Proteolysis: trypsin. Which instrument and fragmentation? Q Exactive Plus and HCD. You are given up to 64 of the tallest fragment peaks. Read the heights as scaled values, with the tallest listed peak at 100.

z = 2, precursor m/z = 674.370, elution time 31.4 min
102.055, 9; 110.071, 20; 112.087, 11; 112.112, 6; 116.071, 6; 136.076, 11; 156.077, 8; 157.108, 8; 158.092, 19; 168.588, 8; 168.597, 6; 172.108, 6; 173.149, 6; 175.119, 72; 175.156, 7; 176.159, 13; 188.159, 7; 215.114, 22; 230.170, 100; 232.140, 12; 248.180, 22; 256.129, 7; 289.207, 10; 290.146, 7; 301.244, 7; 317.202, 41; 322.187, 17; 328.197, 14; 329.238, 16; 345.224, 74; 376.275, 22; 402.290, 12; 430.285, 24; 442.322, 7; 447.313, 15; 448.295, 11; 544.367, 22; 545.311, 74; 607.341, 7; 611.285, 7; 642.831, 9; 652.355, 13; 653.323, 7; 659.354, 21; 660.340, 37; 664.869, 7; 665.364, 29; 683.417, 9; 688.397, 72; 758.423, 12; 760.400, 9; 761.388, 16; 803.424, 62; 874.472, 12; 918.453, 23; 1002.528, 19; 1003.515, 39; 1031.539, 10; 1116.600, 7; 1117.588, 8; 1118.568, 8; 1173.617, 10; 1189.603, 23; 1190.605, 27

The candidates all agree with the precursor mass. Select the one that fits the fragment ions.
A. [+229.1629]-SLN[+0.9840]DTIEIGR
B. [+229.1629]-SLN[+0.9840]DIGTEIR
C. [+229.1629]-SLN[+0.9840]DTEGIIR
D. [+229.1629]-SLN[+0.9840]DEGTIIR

[+229.1629]-SLN[+0.9840]DTIEIGR, choice A.

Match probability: 0.99
What each peak is: 102.055: immonium E | 112.087: immonium R-NH3 | 157.108: y1-H2O | 158.092: y1-NH3 | 175.119: y1 | 215.114: y2-NH3 | 230.170: whole tag | 232.140: y2 | 289.207: a1 | 317.202: b1 | 328.197: y3-NH3 | 345.224: y3 | 402.290: a2 | 430.285: b2 | 545.311: b3 | 660.340: b4 | 665.364: precursor-H2O^2 | 688.397: y6 | 761.388: b5 | 803.424: y7 | 874.472: b6 | 918.453: y8 | 1003.515: b7 | 1031.539: y9 | 1116.600: b8 | 1173.617: b9